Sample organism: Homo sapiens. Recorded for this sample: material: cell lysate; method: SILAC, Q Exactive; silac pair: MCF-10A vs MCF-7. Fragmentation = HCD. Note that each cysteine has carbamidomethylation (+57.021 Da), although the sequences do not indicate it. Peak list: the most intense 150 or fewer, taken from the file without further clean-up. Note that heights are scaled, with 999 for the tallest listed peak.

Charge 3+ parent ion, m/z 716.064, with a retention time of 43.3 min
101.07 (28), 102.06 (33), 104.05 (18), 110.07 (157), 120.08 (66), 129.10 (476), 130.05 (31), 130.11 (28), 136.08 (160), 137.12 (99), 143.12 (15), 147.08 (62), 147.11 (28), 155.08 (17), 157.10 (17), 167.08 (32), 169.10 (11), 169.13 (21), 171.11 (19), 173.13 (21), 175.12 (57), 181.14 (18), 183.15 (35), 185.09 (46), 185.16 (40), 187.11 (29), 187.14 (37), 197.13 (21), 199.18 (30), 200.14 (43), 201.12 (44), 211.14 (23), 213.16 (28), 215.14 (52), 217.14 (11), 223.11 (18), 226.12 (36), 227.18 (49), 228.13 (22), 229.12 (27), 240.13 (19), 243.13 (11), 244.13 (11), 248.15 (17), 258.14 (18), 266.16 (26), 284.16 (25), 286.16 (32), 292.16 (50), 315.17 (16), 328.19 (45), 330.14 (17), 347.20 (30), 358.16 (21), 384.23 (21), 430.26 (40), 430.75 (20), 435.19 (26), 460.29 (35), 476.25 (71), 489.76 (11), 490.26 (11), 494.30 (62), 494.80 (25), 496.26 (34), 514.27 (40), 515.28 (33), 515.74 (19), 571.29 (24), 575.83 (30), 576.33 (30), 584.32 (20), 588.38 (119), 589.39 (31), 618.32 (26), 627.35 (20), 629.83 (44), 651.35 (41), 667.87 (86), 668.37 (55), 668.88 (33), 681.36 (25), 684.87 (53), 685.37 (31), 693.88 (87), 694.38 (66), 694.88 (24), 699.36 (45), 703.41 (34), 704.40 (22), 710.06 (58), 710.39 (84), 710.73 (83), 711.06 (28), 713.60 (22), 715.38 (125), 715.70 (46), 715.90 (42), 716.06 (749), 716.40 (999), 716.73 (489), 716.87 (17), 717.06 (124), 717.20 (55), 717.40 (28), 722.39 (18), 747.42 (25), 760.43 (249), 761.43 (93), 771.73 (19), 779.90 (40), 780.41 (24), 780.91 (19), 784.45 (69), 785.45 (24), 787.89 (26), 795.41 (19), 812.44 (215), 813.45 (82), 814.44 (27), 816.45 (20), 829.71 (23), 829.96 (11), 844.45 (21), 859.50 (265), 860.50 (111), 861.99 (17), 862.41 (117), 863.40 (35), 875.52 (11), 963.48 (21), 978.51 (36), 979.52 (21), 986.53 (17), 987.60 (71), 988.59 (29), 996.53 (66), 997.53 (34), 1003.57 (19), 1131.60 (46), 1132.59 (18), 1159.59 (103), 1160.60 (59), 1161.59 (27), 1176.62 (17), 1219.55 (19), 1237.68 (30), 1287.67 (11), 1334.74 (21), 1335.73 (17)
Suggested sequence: NIRMPSLPSYKVGDKIATR
Probability: 99%
PTMs: none
Calculated monoisotopic mass: 2145.1728 Da
Matched intensity: 74%
Cleavages seen: 15 of 18
Order not shown by the fragments: N1-I2, P5-S6, A17-T18
Interpreted peaks: 104.05 (immonium M) | 129.10 (int VG-CO) | 130.11 (int VG-CO isotope) | 136.08 (immonium Y) | 157.10 (int VG) | 167.08 (int PS-H2O) | 173.13 (int SL-CO) | 175.12 (y1) | 183.15 (int LP-CO) | 185.09 (int PS) | 200.14 (a2) | 201.12 (int SL) | 211.14 (int LP) | 228.13 (b2) | 244.13 (int DK) | 258.14 (b4++) | 292.16 (int YK) | 347.20 (y3) | 384.23 (b3) | 430.26 (y8++) | 430.75 (y8++ isotope) | 460.29 (y4) | 476.25 (int PSYK) | 489.76 (b9-H2O++) | 490.26 (b9-H2O++ isotope) | 494.30 (y9++) | 494.80 (y9++ isotope) | 515.28 (b4) | 571.29 (b10-H2O++) | 575.83 (y10++) | 576.33 (y10++ isotope) | 588.38 (y5) | 589.39 (y5 isotope) | 667.87 (y12++) | 668.37 (y12++ isotope) | 668.88 (y12++ 2nd isotope) | 684.87 (b12-H2O++) | 685.37 (b12-H2O++ isotope) | 693.88 (b12++) | 694.38 (b12++ isotope) | 694.88 (b12++ 2nd isotope) | 699.36 (b6) | 703.41 (y6) | 710.06 (precursor-H2O+++) | 710.39 (precursor-NH3+++) | 710.73 (precursor-NH3+++ isotope) | 711.06 (precursor-NH3+++ 2nd isotope) | 716.06 (precursor+++) | 716.40 (precursor+++ isotope) | 716.73 (precursor+++ 2nd isotope) | 717.06 (precursor+++ 3rd isotope) | 722.39 (b13++) | 760.43 (y7) | 761.43 (y7 isotope) | 779.90 (b14++) | 780.41 (b14++ isotope) | 780.91 (b14++ 2nd isotope) | 784.45 (a7) | 795.41 (b7-NH3) | 812.44 (b7) | 813.45 (b7 isotope) | 816.45 (y15++) | 859.50 (y8) | 860.50 (y8 isotope) | 978.51 (b9-H2O) | 979.52 (b9-H2O isotope) | 986.53 (b18++) | 987.60 (y9) | 996.53 (b9) | 997.53 (b9 isotope) | 1131.60 (a10) | 1132.59 (a10 isotope) | 1159.59 (b10) | 1160.60 (b10 isotope) | 1161.59 (b10 2nd isotope) | 1237.68 (y11) | 1287.67 (b11) | 1334.74 (y12)